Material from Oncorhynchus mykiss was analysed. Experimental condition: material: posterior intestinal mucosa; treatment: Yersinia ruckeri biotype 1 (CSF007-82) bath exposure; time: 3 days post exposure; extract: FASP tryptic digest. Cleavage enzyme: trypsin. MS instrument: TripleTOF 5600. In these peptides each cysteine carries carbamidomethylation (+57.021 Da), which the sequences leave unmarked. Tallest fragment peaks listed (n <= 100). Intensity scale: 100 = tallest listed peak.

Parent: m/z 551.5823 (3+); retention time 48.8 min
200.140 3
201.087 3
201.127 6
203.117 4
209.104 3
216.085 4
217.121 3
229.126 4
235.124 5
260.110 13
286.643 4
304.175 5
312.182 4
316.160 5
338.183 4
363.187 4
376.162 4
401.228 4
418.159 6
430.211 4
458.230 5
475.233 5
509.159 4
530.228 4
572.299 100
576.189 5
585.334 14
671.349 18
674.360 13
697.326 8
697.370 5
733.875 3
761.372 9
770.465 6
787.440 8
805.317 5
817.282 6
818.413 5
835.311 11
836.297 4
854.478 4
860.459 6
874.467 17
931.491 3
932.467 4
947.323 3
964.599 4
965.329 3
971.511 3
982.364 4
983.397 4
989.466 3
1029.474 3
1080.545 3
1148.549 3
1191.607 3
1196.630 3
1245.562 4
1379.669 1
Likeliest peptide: VCMDTNNFVPHYR (prob. 99%)
Modified residues: only the fixed ones; Molecular formula: C71H105N21O21S2; Precursor mass error: +0.9 ppm; Share of listed intensity explained: 42%; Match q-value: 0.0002; Order not fixed by the main ion series: V1-C2, M3-N6, Y12-R13
Peak annotations: 338.183 = y(2)+ | 475.233 = y(3)+ | 572.299 = y(4)+ | 932.467 = y(7)+ | 697.326 = y(11)++ | 260.110 = b(2)+ | 835.311 = b(7)+ | 982.364 = b(8)+ | 458.230 = y(7)-NH3++ | 1029.474 = y(8)-NH3+ | 1245.562 = y(10)-NH3+ | 817.282 = b(7)-H2O+ | 376.162 = int NNF